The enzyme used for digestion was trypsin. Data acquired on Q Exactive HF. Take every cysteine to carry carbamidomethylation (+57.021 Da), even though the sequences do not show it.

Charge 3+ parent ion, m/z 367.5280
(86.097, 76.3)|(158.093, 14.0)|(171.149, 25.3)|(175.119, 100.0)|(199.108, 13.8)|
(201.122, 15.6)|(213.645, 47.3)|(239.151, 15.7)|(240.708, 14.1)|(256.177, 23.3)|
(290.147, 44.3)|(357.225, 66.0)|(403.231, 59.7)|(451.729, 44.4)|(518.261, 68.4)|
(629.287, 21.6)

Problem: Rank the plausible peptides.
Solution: VRTPEDLDR (confident, 99%)

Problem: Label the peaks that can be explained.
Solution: 175.119 (y1+); 290.147 (y2+); 403.231 (y3+); 518.261 (y4+); 256.177 (b2+); 357.225 (b3+); 158.093 (y1-NH3+); 629.287 (y5-H2O+); 239.151 (b2-NH3+); 199.108 (TP internal); 86.097 (immonium L/I)

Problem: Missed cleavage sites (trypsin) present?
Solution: Total missed: 1 (after R2).